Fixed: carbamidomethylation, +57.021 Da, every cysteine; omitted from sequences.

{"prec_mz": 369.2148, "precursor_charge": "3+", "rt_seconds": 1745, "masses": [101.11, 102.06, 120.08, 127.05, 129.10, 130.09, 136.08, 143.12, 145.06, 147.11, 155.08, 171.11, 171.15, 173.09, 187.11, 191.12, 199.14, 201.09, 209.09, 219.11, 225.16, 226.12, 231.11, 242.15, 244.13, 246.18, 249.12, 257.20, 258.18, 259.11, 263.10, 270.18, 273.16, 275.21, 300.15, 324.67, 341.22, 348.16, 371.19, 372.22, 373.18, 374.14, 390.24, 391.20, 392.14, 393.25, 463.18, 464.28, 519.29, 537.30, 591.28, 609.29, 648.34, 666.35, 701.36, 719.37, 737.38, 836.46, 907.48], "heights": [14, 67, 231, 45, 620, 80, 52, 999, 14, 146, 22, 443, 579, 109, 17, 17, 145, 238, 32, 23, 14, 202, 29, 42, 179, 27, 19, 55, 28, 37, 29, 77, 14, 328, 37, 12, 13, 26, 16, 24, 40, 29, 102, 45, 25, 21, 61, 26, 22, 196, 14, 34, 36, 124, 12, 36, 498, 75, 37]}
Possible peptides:
  VVAVAEFDKK | 0.99
Monoisotopic mass: 1104.6179 Da; Precursor mass error: +4.2 ppm; Matched intensity: 89%; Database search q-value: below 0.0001; Protein: Glutamate dehydrogenase (HMPREF9195_02299, A0AA87NKC4); Residues whose order the peaks leave open: none
Identified fragments: 101.11 (imm. K) | 102.06 (imm. E) | 120.08 (imm. F) | 129.10 (y(1)-H2O) | 130.09 (y(1)-NH3) | 143.12 (VA-CO internal) | 147.11 (y(1)) | 171.11 (VA internal) | 171.15 (a(2)) | 173.09 (AE-CO internal) | 187.11 (y(3)-NH3++) | 199.14 (b(2)) | 201.09 (AE internal) | 242.15 (AVA internal) | 244.13 (DK internal) | 257.20 (y(2)-H2O) | 258.18 (y(2)-NH3) | 263.10 (FD internal) | 270.18 (b(3)) | 275.21 (y(2)) | 300.15 (VAE internal) | 324.67 (y(5)-H2O++) | 341.22 (VAVA internal) | 348.16 (AEF internal) | 371.19 (AVAE internal) | 372.22 (y(3)-H2O) | 374.14 (EFD-H2O internal) | 390.24 (y(3)) | 391.20 (FDK internal) | 392.14 (EFD internal) | 463.18 (AEFD internal) | 519.29 (y(4)-H2O) | 537.30 (y(4)) | 648.34 (y(5)-H2O) | 666.35 (y(5)) | 719.37 (y(6)-H2O) | 737.38 (y(6)) | 836.46 (y(7))

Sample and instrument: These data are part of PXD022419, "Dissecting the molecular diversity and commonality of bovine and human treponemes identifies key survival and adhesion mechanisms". Sample conditions: material: cell pellet. The proteins were cleaved with trypsin. The mass spectrometer used for acquisition was Q Exactive.